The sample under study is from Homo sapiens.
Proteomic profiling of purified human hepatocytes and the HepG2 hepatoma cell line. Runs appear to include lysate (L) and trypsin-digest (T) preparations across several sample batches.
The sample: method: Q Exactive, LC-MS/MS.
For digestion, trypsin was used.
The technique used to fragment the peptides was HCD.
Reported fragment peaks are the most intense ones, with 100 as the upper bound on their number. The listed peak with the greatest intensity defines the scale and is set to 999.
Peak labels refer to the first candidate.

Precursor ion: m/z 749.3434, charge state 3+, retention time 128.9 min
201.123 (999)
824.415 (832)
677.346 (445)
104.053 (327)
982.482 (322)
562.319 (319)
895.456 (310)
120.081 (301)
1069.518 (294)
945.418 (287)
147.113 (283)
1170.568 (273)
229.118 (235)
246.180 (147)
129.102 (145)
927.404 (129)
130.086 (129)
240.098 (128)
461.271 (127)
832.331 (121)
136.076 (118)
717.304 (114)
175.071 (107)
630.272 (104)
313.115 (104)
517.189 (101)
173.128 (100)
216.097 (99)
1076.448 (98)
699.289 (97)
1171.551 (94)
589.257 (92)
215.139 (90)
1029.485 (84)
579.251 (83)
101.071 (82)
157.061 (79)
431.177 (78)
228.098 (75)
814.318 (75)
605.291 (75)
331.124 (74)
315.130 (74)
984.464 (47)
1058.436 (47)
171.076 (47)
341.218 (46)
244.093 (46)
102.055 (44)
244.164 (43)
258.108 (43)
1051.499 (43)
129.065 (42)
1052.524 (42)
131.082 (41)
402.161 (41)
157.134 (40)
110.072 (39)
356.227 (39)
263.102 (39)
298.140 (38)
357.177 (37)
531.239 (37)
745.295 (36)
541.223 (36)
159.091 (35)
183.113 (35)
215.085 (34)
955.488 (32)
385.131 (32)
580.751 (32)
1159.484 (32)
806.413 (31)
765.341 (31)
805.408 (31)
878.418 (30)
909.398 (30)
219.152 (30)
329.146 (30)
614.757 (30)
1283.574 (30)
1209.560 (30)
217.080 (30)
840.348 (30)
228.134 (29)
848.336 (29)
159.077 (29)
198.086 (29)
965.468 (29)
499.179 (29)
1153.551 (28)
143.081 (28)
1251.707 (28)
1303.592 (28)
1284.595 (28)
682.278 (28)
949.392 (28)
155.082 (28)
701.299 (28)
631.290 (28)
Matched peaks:
101.071,Q immonium
104.053,M immonium
120.081,F immonium
129.102,y1-H2O+
130.086,y1-NH3+
131.082,int. SA-CO
147.113,y1+
157.061,int. SS-H2O
159.077,int. SA
175.071,int. SS
198.086,int. SQ-H2O
201.123,a2+
216.097,int. SQ
217.080,int. DT
228.134,int. QV
229.118,b2+
246.180,y2+
263.102,int. FD
313.115,int. N[+0.9840]SQ-H2O
315.130,int. QAD
331.124,int. N[+0.9840]SQ
356.227,y3-H2O+
402.161,int. N[+0.9840]SQA
431.177,b4+
461.271,y4+
541.223,b5-H2O+
562.319,y5+
630.272,b6+
677.346,y6+
717.304,a7+
745.295,b7+
814.318,b8-H2O+
824.415,y7+
832.331,b8+
878.418,y8-NH3+
895.456,y8+
927.404,b9-H2O+
945.418,b9+
982.482,y9+
1051.499,y10-H2O+
1058.436,b10-H2O+
1069.518,y10+
1076.448,b10+
1159.484,b11-H2O+
1170.568,y11+
Plausible peptides:
* DLN[+0.9840]SQADSLMTSSAFDTSQVK (confidence 95%)
Backbone bonds with an ion: 16 of 20; Taxon: Homo sapiens; Order taken from the database: D1-L2, N3-S4, Q5-A6, S18-Q19